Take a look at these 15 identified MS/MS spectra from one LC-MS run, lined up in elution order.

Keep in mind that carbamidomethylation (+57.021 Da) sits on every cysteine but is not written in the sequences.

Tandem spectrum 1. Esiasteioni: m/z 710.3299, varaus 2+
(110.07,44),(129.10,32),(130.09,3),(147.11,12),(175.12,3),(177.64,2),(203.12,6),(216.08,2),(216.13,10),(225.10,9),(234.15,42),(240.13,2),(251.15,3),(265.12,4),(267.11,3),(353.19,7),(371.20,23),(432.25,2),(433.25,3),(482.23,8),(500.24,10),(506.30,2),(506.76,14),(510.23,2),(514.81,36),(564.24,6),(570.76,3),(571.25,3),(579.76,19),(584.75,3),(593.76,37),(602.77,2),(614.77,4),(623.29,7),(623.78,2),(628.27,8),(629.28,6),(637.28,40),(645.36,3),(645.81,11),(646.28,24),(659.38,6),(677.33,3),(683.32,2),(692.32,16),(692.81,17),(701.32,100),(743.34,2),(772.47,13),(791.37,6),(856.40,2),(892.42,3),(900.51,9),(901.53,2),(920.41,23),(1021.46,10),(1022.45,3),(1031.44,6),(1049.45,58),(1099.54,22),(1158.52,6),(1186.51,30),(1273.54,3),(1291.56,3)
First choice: EYDRLNEEHSK, 0.99
Calculated monoisotopic mass: 1418.6426 Da | Matched intensity: 72% | Protein: Endoplasmic reticulum transmembrane protein (100116814, K7J2I9) | Residues: 204-214 | Order not fixed by the main ion series: Y2-D3
Annotated peaks: precursor-H2O++ 701.32, b8 1049.45, Imm-H 110.07, y2 234.15, b10++ 637.28, b9++ 593.76, y1-H2O 129.10, b9 1186.51, b7 920.41, y3 371.20, y8++ 506.76, y1 147.11, y10++ 645.81, y2-H2O 216.13, a8 1021.46, y4 500.24, internal HS 225.10, b10-H2O++ 628.27, y4-H2O 482.23, y3-H2O 353.19, b8-H2O 1031.44, a9 1158.52, b4 564.24, b6 791.37, y5 629.28, a2 265.12, b10 1273.54, y1-NH3 130.09, b9-H2O++ 584.75, a7 892.42, internal EH 267.11, b5 677.33, y6 743.34

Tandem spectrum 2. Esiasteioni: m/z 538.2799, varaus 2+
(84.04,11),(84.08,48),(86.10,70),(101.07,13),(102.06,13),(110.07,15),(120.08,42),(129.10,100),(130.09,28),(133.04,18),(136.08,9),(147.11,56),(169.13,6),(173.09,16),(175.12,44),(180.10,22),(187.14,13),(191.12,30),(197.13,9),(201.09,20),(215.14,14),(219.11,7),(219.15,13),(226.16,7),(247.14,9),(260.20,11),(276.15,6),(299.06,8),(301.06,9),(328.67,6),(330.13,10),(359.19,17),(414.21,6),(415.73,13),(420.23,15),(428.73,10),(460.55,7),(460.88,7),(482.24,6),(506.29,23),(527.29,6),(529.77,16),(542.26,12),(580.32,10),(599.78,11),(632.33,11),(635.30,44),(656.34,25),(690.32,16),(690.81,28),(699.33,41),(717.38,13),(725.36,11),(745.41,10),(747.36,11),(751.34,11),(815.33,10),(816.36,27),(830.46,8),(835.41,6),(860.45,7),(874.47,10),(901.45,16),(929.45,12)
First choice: RQEIECLK, 0.98
Calculated monoisotopic mass: 1074.5492 Da | Matched intensity: 43% | Protein: Epidermal growth factor receptor substrate 15-like 1 (A0A7M7Q5C0) | Residues: 395-402 | Order not fixed by the main ion series: R1-E3
Annotated peaks: y1-H2O 129.10, Imm-L/I 86.10, y1 147.11, Imm-K-NH3 84.08, y1-NH3 130.09, b6 816.36, b5 656.34, Imm-C(cam) 133.04, y7-H2O 901.45, precursor-NH3++ 529.77, y3 420.23, Imm-Q 101.07, Imm-E 102.06, b7 929.45, Imm-E-H2O 84.04, y2 260.20, b4 527.29, b5++ 328.67, b3 414.21

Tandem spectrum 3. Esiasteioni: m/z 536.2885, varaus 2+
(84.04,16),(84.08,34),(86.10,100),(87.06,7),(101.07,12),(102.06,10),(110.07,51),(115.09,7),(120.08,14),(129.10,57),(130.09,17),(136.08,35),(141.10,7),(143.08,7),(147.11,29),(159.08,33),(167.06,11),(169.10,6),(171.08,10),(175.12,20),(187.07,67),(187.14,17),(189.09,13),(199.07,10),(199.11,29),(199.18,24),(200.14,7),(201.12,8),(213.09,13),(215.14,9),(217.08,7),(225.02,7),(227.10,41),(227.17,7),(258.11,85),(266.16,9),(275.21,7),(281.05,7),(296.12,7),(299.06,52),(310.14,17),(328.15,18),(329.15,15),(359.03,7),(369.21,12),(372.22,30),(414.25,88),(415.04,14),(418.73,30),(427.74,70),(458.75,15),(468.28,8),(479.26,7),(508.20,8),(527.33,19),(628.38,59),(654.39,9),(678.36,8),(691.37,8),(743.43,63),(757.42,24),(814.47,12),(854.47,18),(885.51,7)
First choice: DAAAPATVVEK, 0.90
Calculated monoisotopic mass: 1070.5608 Da | Matched intensity: 34% | Protein: Thioredoxin domain-containing protein (A0A7M7LMU8) | Residues: 752-762 | Order not fixed by the main ion series: D1-A2, P5-E10
Annotated peaks: b3 258.11, b2 187.07, y7 743.43, y1-H2O 129.10, Imm-K-NH3 84.08, a2 159.08, y7++ 372.22, y1 147.11, y1-NH3 130.09, Imm-E-H2O 84.04, b4 329.15, internal PATV 369.21, y8 814.47, Imm-E 102.06, internal PATVV 468.28, y9 885.51

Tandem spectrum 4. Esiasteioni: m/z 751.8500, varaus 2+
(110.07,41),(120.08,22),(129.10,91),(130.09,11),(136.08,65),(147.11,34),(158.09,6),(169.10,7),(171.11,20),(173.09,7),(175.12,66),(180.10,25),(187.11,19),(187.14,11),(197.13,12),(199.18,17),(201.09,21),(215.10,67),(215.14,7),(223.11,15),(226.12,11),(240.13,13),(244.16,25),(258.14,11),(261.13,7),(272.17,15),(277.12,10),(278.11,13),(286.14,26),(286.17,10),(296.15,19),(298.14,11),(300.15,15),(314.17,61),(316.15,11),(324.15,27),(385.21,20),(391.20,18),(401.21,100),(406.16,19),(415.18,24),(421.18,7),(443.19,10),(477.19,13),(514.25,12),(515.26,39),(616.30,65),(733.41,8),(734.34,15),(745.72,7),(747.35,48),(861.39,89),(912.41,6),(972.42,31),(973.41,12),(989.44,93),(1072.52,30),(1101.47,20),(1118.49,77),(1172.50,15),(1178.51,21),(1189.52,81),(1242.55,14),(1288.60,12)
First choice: VDVAEQNMTNPER, 0.99
Calculated monoisotopic mass: 1501.6831 Da | Matched intensity: 60% | Order not fixed by the main ion series: V1-D2, P11-E12
Annotated peaks: y3 401.21, y8 989.44, y7 861.39, y10 1189.52, y9 1118.49, b2 215.10, y1 175.12, y5 616.30, b3 314.17, y6 747.35, y4 515.26, y8-NH3 972.42, internal DVA 286.14, internal DVAE 415.18, internal AE 201.09, b4 385.21, y9-NH3 1101.47, internal VA 171.11, a2 187.11, internal VAE 300.15, y10-NH3 1172.50, y11 1288.60, b5 514.25, internal AEQN 443.19, a3 286.17, internal AE-CO 173.09, y1-NH3 158.09

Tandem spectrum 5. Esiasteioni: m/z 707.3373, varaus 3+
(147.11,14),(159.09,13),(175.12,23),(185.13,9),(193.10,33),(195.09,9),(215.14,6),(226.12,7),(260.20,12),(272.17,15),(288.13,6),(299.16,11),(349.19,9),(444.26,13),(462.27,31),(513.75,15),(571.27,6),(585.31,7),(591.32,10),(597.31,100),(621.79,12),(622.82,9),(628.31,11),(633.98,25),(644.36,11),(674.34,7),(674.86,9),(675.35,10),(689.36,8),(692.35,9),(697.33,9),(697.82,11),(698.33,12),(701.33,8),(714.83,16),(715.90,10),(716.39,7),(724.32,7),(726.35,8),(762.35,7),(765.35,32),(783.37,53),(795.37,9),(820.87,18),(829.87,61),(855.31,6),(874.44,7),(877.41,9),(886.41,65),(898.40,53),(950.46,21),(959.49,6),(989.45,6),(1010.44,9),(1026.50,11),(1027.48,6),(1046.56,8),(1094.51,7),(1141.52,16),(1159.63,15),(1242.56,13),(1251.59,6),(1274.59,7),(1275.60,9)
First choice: GYKIETWTDKDGEPNNPR, 0.99
Calculated monoisotopic mass: 2118.9970 Da | Matched intensity: 74% | Order not fixed by the main ion series: G1-Y2, P14-N16
Annotated peaks: y5 597.31, y15++ 886.41, y14++ 829.87, y7 783.37, y8 898.40, a2 193.10, y13++ 765.35, b4 462.27, y16+++ 633.98, y1 175.12, y16++ 950.46, y14-H2O++ 820.87, y12++ 714.83, y10 1141.52, y2 272.17, y9++ 513.75, b4-H2O 444.26, y11 1242.56, Imm-W 159.09, y11++ 621.79, b12++ isotope 698.33, y5++ 299.16, b12++ 697.82, y9 1026.50, b5 591.32, b3 349.19, y15-H2O++ 877.41, b6 692.35, y6 726.35, b9 1094.51, b13++ 762.35, internal TW 288.13, y10++ 571.27

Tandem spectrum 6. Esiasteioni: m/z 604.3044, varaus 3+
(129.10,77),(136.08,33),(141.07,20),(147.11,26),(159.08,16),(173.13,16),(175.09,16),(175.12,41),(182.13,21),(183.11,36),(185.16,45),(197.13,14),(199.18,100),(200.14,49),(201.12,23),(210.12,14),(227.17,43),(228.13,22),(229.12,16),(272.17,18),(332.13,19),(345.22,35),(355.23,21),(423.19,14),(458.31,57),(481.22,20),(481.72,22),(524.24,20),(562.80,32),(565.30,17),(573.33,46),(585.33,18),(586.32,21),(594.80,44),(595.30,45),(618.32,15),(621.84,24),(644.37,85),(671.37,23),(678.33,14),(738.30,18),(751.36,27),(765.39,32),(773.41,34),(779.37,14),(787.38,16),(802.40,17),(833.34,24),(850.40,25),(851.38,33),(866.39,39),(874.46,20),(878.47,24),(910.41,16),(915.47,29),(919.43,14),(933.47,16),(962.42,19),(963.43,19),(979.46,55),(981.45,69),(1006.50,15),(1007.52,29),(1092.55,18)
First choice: VLNEHGEASTEADLGLR, 0.99
Calculated monoisotopic mass: 1809.8857 Da | Matched intensity: 23% | Order not fixed by the main ion series: V1-E4, H5-E7, G15-L16
Annotated peaks: y6 644.37, y4 458.31, y5 573.33, a2 185.16, y1 175.12, y3 345.22, y7 773.41, b8 850.40, y8 874.46, y13++ 678.33, b9-H2O 919.43, b7 779.37

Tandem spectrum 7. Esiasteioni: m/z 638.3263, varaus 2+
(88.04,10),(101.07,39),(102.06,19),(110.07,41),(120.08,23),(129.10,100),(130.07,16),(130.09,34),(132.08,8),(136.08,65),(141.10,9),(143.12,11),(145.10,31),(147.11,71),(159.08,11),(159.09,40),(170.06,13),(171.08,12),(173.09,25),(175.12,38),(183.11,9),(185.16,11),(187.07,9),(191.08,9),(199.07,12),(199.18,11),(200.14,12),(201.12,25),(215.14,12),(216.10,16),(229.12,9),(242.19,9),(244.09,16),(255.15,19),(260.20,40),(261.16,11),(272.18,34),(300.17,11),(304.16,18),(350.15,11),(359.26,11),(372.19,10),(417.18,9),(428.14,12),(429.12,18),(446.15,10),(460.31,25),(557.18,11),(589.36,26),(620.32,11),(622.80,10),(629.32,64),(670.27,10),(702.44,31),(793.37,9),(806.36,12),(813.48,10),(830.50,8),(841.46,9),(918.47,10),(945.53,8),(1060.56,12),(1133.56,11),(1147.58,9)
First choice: QSDDQLETVLK, 0.99
Calculated monoisotopic mass: 1274.6354 Da | Matched intensity: 48% | Protein: long-chain-fatty-acid--CoA ligase (100122465, A0A7M7H974) | Residues: 255-265 | Order not fixed by the main ion series: none
Annotated peaks: y1-H2O 129.10, y1 147.11, precursor-H2O++ 629.32, y2 260.20, a1 101.07, y1-NH3 130.09, y6 702.44, y5 589.36, y4 460.31, Imm-E 102.06, b4-NH3 429.12, b2 216.10, b2-NH3 199.07, b4-H2O 428.14, y9 1060.56, y3 359.26, b5-NH3 557.18, b6-NH3 670.27, y7-NH3 813.48, Imm-D 88.04, b4 446.15, y10 1147.58, y2-H2O 242.19, y8 945.53, y7 830.50

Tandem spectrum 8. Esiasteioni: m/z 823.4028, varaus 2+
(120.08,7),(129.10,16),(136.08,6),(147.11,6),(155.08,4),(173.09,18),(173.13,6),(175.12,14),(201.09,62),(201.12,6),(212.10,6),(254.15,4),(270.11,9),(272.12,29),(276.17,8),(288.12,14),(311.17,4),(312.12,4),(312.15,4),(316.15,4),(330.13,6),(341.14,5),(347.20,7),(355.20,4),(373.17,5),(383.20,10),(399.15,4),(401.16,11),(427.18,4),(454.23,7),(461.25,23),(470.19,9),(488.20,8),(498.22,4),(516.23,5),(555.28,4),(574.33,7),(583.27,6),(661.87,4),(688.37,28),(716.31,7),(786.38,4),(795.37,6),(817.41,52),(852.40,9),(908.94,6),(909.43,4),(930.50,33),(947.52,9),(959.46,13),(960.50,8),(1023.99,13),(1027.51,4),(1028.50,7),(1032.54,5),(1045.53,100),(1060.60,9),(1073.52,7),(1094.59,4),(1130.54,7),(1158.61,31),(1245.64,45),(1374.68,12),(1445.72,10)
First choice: AEAESIDIENINATR, 0.99
Calculated monoisotopic mass: 1644.7955 Da | Matched intensity: 73% | Order not fixed by the main ion series: A1-E2
Annotated peaks: y9 1045.53, b2 201.09, y7 817.41, y11 1245.64, y8 930.50, y10 1158.61, b3 272.12, y6 688.37, y4 461.25, a2 173.09, internal AES 288.12, y1 175.12, y12 1374.68, b4 401.16, y13 1445.72, internal AES-H2O 270.11, b5-H2O 470.19, y2 276.17, b5 488.20, b7 716.31, y3 347.20, y5 574.33, y9-NH3 1028.50, internal SI 201.12, b6-H2O 583.27, internal EAE 330.13, internal SI-CO 173.13, internal SID 316.15, y9-H2O 1027.51, internal EAE-H2O 312.12

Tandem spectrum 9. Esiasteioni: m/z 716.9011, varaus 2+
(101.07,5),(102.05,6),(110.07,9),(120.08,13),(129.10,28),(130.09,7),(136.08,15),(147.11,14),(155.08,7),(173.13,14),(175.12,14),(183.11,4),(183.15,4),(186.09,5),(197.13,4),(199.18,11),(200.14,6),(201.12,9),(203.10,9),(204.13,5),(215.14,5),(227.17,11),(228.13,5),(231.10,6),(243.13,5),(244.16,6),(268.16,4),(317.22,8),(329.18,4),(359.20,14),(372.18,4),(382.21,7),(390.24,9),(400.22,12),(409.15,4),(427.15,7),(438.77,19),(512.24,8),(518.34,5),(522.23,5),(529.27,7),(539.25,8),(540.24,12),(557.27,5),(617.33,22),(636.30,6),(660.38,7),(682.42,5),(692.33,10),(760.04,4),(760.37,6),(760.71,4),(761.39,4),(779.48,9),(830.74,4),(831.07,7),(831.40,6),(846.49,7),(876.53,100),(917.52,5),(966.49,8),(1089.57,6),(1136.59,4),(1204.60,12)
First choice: ANSGGGLPPPLIPSR, 0.90
Calculated monoisotopic mass: 1431.7834 Da | Matched intensity: 39% | Order not fixed by the main ion series: A1-N2, S3-L7, P10-I12, P13-S14
Annotated peaks: y8 876.53, y8++ 438.77, y3 359.20, y1 175.12, b7-NH3 540.24, y7 779.48, y7++ 390.24, b7-H2O 539.25, b6-NH3 427.15, a7 529.27, b10-NH3 831.40, internal GGL 228.13, internal PPPLI 518.34, b7 557.27, b2 186.09, y6 682.42, internal GLP 268.16

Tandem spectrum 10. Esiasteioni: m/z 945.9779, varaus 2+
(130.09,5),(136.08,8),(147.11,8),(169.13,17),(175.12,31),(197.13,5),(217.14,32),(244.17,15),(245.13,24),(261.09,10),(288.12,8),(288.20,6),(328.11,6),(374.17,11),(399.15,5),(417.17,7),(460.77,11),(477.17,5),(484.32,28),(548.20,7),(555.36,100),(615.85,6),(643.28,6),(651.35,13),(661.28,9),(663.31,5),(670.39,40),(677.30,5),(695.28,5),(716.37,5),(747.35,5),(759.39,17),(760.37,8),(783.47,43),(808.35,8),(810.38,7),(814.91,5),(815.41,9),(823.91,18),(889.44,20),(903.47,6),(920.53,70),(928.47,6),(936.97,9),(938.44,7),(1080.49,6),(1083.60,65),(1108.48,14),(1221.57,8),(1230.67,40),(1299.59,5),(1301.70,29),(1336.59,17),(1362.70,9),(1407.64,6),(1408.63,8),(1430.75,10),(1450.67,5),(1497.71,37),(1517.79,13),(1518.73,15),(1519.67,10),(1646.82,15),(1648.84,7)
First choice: IMESEAFYHLDAPVIR, 0.99
Calculated monoisotopic mass: 1889.9346 Da | Matched intensity: 79% | Protein: Pyruvate dehydrogenase E1 component subunit beta (A0A7M7G6J2) | Residues: 301-316 | Order not fixed by the main ion series: P13-V14
Annotated peaks: y5 555.36, y8 920.53, y9 1083.60, y7 783.47, y10 1230.67, y6 670.39, a2 217.14, y1 175.12, y11 1301.70, y4 484.32, b2 245.13, y15++ 889.44, y14++ 823.91, b11 1336.59, internal PV-CO 169.13, y13++ 759.39, y14 1646.82, b9 1108.48, y13 1517.79, y11++ 651.35, b3 374.17, y8++ 460.77, y12 1430.75, internal ME 261.09, precursor-H2O++ 936.97, b6 661.28, y14-NH3++ 815.41, b10 1221.57, internal SEA 288.12, b12 isotope 1408.63, Imm-Y 136.08, b7 808.35, internal ESEA 417.17, b12 1407.64, y2 288.20, b6-H2O 643.28, internal MESE 477.17, internal PV 197.13, y14-H2O++ 814.91

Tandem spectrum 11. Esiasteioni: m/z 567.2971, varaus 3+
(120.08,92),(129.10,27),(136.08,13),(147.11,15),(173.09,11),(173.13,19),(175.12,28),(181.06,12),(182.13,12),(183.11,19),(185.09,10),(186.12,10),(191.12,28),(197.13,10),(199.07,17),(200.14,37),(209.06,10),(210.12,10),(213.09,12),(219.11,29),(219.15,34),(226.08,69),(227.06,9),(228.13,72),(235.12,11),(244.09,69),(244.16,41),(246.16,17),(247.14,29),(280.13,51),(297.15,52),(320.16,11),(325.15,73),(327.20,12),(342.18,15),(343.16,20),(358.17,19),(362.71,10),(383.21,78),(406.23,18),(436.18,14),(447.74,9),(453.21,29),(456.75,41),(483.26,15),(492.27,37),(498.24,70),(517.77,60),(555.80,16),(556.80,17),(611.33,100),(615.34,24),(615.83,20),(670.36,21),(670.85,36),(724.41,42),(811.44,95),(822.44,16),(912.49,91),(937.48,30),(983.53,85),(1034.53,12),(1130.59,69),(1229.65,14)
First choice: ENVQVFATSLLDHAR, 0.99
Calculated monoisotopic mass: 1698.8689 Da | Matched intensity: 74% | Protein: Transient receptor ion channel domain-containing protein (100121718, A0A7M7IXE4) | Residues: 253-267 | Order not fixed by the main ion series: E1-N2
Annotated peaks: y5 611.33, y7 811.44, Imm-F 120.08, y8 912.49, y9 983.53, y3 383.21, b3-H2O 325.15, internal VQ 228.13, y4 498.24, b2-H2O 226.08, b2 244.09, y10 1130.59, y6 724.41, y8++ 456.75, y9++ 492.27, internal VQ-CO 200.14, y12-NH3++ 670.85, internal VF-CO 219.15, b4-H2O 453.21, internal FA 219.11, internal VF 247.14, internal FA-CO 191.12, y1 175.12, y11++ 615.34, y12-H2O++ 670.36, b3 343.16, y7++ 406.23, y10-H2O++ 556.80, y2 246.16, y9-H2O++ 483.26, internal NVQ 342.18, y11 1229.65, internal VQV 327.20, internal FAT 320.16, internal AT 173.09, y6++ 362.71, y8-H2O++ 447.74, b2-NH3 227.06

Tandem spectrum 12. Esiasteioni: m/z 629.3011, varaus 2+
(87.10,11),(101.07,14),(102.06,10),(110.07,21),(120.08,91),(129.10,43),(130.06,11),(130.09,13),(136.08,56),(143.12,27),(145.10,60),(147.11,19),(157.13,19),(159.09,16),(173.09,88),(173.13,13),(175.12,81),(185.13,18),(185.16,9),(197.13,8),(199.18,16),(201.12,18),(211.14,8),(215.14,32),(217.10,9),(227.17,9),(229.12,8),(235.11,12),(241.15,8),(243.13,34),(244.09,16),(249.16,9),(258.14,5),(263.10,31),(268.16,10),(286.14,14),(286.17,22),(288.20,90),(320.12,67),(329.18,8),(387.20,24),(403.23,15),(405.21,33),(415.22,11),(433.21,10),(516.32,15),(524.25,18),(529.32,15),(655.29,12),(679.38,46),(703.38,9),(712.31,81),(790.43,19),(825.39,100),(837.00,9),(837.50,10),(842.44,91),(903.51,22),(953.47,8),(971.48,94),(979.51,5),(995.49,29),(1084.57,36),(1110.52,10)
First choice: FDGILGMAYDR, 0.99
Calculated monoisotopic mass: 1256.5860 Da | Matched intensity: 36% | Protein: Peptidase A1 domain-containing protein (100114169, A0A7M7G1X4) | Residues: 170-180 | Order not fixed by the main ion series: A8-D10
Annotated peaks: y7 825.39, Imm-F 120.08, y1 175.12, y6 712.31, b3 320.12, Imm-Y 136.08, a4 405.21, b2 263.10, y9 995.49, y4 524.25, internal DGI 286.14, a2 235.11, y5 655.29, b4 433.21, y10 1110.52
Probably co-isolated: TAIEYYLDLR, charge 2, m/z 628.83; its peaks: b2 173.09, b3 286.17, y2 288.20, y3 403.23, b4 415.22, y4 516.32, y5 679.38, y6 842.44, y7 971.48, y8 1084.57

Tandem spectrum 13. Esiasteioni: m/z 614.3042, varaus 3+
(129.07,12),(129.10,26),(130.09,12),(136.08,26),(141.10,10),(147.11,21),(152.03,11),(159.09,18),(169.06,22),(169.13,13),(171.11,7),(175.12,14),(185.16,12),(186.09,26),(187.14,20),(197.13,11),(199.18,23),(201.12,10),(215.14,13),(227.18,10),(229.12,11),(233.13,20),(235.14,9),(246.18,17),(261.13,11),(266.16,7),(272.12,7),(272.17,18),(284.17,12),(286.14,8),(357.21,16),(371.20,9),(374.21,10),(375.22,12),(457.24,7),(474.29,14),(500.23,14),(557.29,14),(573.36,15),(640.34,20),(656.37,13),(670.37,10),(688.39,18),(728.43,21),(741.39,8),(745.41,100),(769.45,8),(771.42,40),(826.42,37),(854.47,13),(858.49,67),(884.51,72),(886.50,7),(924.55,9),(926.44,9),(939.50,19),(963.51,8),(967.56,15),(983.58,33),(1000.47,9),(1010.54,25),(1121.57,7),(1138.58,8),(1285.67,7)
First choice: GQGPSEFQALWNELHK, 0.99
Calculated monoisotopic mass: 1839.8904 Da | Matched intensity: 24% | Protein: 5'-3' exoribonuclease 2 (100119339, A0A7M7IUX8) | Residues: 1311-1326 | Order not fixed by the main ion series: G1-Q2, G3-E6, N12-L14
Annotated peaks: y6 826.42, b2 186.09, y1-H2O 129.10, y8 1010.54, b2-NH3 169.06, y1 147.11, y5 640.34, y7 939.50, Imm-W 159.09, y2 284.17, y1-NH3 130.09, y9 1138.58, y10 1285.67, y2-H2O 266.16, y9-NH3 1121.57
Probably co-isolated: LTLKAEDLVLGDVVEVK, charge 3, m/z 614.36; its peaks: b2 215.14, y2 246.18, y3 375.22, y4 474.29, y5 573.36, y7 745.41, b7 771.42, y8 858.49, b8 884.51, b9 983.58

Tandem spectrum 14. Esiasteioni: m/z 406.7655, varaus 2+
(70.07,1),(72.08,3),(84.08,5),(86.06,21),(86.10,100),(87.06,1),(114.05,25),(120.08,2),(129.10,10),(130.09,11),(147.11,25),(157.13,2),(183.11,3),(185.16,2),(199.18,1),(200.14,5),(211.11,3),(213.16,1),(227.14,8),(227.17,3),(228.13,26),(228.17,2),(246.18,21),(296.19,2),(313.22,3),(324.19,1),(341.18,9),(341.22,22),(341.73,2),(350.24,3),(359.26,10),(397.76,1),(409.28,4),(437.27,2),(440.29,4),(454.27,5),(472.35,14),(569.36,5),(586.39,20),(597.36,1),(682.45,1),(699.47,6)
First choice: [+42.0106]-ALNLLVK, 0.99
Calculated monoisotopic mass: 811.5167 Da | Matched intensity: 94% | Protein: Eukaryotic translation initiation factor 3 subunit F (A0A7M6UMU5) | Residues: 2-8 | Order not fixed by the main ion series: none
Annotated peaks: Imm-L/I 86.10, internal LN 228.13, b1 114.05, y1 147.11, internal LNL 341.22, y2 246.18, a1 86.06, y5 586.39, y4 472.35, y1-NH3 130.09, y3 359.26, y1-H2O 129.10, b3 341.18, b2 227.14, y6 699.47, Imm-K-NH3 84.08, y5-NH3 569.36, b4 454.27, internal LN-CO 200.14, internal NLLV 440.29, y6++ 350.24, Imm-V 72.08, internal LL 227.17, y6-NH3++ 341.73, y2-H2O 228.17, internal LV-CO 185.16, y6-NH3 682.45, internal LV 213.16, Imm-N 87.06, precursor-H2O++ 397.76, internal LL-CO 199.18

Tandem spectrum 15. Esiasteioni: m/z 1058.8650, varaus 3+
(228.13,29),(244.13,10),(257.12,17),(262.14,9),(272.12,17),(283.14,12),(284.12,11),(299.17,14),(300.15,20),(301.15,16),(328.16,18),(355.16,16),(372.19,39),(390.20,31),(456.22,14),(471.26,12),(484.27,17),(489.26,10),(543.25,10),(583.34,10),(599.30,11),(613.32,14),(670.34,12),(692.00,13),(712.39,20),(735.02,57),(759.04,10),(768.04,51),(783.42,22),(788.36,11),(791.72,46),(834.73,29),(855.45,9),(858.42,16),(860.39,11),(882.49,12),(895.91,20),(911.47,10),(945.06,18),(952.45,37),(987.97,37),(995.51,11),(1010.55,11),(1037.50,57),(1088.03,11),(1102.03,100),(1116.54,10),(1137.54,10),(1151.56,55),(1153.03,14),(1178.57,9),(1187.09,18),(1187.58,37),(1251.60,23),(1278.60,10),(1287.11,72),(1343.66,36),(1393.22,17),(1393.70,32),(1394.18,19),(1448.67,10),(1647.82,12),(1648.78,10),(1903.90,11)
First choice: AQQQSSSASSDKDKAEAAIAVEVAEALVQATA, 0.99
Calculated monoisotopic mass: 3173.5688 Da | Matched intensity: 58% | Protein: ATP synthase F(1) complex subunit delta, mitochondrial (100113953, A0A7M6UVF9) | Residues: 130-161 | Order not fixed by the main ion series: A1-Q3, S6-A8, S9-K14, A15-A17, A30-A32
Annotated peaks: b22++ 1102.03, b26++ 1287.11, b21++ 1037.50, b23++ 1151.56, y4-H2O 372.19, b20++ 987.97, b19++ 952.45, b27++ 1343.66, y4 390.20, internal VQ 228.13, b25++ 1251.60, b18++ 895.91, internal AVE 300.15, b3 328.16, b24++ 1187.09, internal AEA 272.12, internal QQ 257.12, internal QAT 301.15, internal VQA 299.17, b4 456.22, internal QAT-H2O 283.14, y5-H2O 471.26, b8 788.36, b19 1903.90, b17++ 860.39, y3-H2O 244.13, b14 1448.67, b26-NH3++ 1278.60, b5 543.25, y5 489.26, y9-H2O 855.45, b24-NH3++ 1178.57, y3 262.14

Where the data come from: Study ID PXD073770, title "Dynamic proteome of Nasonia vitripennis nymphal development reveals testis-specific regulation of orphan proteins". Taxon: Nasonia vitripennis. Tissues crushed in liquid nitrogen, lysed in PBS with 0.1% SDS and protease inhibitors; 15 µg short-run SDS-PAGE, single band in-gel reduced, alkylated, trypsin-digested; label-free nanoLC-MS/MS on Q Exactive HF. The protease here was trypsin. Analysis was carried out on Q Exactive HF.